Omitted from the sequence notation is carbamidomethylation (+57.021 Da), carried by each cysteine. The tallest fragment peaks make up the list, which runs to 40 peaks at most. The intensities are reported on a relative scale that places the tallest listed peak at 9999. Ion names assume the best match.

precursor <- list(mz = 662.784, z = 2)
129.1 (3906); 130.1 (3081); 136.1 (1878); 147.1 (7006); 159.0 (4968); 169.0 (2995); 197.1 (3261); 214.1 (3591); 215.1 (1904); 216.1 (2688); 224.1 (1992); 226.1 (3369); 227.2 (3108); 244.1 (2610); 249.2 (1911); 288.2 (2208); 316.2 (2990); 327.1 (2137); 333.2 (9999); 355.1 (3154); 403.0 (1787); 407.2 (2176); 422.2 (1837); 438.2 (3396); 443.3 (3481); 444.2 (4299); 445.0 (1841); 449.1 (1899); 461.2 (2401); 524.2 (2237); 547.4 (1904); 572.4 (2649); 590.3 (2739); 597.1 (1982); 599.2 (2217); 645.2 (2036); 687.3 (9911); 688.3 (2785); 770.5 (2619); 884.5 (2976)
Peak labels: 129.1 -> y1-18, 147.1 -> y1, 159.0 -> imm(W), 197.1 -> b2-17, 214.1 -> b2, 316.2 -> y2-17, 333.2 -> y2, 444.2 -> y3-17, 461.2 -> y3, 590.3 -> y4, 687.3 -> y5, 688.3 -> y5 isotope, 770.5 -> y6-98, 884.5 -> y7-98
Proposed peptide: VNENT[+79.9663]PEQWK
How sure: near certain
Molecular formula: C54H82N15O22P; Bonds covered: 6 of 9

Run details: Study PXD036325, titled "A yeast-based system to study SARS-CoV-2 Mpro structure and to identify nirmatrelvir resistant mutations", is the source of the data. Species listed for the study: Saccharomyces cerevisiae and Caenorhabditis elegans. The study builds a yeast system in which growth reports SARS-CoV-2 main protease (Mpro) activity and uses it to find nirmatrelvir-resistant Mpro mutants. The proteomics part compares whole-cell proteomes of yeast expressing active Mpro against yeast expressing the catalytically inactive C145A mutant, with three independent cultures each. Sample details: strain: BY4741 pdr5 deletion; material: whole-cell lysate; medium: SC-Ura with 2% galactose; time: 6 h galactose induction. Instrument for these spectra: Orbitrap Fusion Lumos. Fragment masses are of low resolution, good to about 0.5 m/z.